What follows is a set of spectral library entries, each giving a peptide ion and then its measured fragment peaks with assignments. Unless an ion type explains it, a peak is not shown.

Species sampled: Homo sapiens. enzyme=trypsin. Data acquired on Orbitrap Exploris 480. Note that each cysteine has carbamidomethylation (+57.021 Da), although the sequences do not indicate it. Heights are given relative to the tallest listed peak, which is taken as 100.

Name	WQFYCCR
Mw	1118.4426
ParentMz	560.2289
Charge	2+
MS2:
#1 159.092	100 "Imm-W"
#2 805.311	79 "y5"
#3 916.341	54 "y6-NH3"
#4 658.241	30 "y4"
#5 136.075	25 "Imm-Y"
#6 298.117	24 "b2-NH3"
#7 120.081	24 "Imm-F"
#8 495.183	21 "y3"
#9 933.370	18 "y6"
#10 175.119	16 "y1"
#11 315.147	14 "b2"
#12 335.152	7 "y2"
Certainty: 99%

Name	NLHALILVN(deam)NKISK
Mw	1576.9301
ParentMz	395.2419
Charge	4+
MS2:
#1 704.396	100 "y6"
#2 402.238	81 "y7^2+"
#3 129.102	71 "y1-H2O"
#4 436.228	51 "b4"
#5 458.779	43 "y8^2+"
#6 803.467	38 "y7"
#7 549.315	37 "b5"
#8 147.113	33 "y1"
#9 471.257	26 "int. N(deam)NKI"
#10 234.145	25 "y2"
#11 352.701	25 "y6^2+"
#12 589.365	25 "y5"
#13 347.229	23 "y3"
#14 365.193	23 "b3"
#15 130.087	19 "y1-NH3"
#16 475.324	17 "y4"
#17 329.217	15 "y3-H2O"
#18 322.188	14 "int. LHA"
#19 348.171	13 "b3-NH3"
#20 286.673	13 "y5-NH3^2+"
#21 347.181	13 "b3-H2O"
#22 295.188	12 "y5^2+"
#23 686.383	12 "y6-H2O"
#24 916.549	10 "y8"
Certainty: 90%

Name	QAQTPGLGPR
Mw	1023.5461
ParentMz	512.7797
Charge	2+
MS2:
#1 596.352	100 "y6"
#2 825.466	38 "y8"
#3 503.773	37 "precursor-H2O^2+"
#4 155.082	29 "int. PG"
#5 697.402	26 "y7"
#6 311.135	21 "b3-NH3"
#7 182.093	21 "b2-H2O"
#8 172.109	16 "a2"
#9 175.119	13 "y1"
#10 329.193	12 "y3"
#11 298.680	12 "y6^2+"
#12 896.503	11 "y9"
#13 499.297	10 "y5"
Certainty: 99%

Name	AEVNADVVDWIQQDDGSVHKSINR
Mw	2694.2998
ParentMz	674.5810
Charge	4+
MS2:
#1 733.857	100 "y13-NH3^2+"
#2 159.092	84 "Imm-W"
#3 742.365	53 "y13^2+"
#4 201.087	48 "b2"
#5 733.362	38 "y13-H2O^2+"
#6 670.328	37 "precursor-NH3^4+"
#7 669.826	35 "y12-NH3^2+"
#8 798.904	34 "y14^2+"
#9 175.119	34 "y1"
#10 754.440	31 "y6"
#11 669.331	29 "y12-H2O^2+"
#12 678.345	28 "y12^2+"
#13 913.431	26 "b9"
#14 699.330	26 "b7"
#15 499.275	24 "y9^2+"
#16 556.793	23 "y10^2+"
#17 173.092	22 "a2"
#18 997.567	20 "y9"
#19 302.115	20 "int. DW"
#20 400.184	20 "int. VNAD"
#21 489.278	18 "y4"
#22 949.463	18 "y16^2+"
#23 617.377	17 "y5"
#24 377.721	15 "y6^2+"
#25 600.256	15 "b6"
#26 599.795	13 "y21^4+"
#27 289.165	13 "y2"
#28 186.086	12 "int. NA"
Certainty: 99%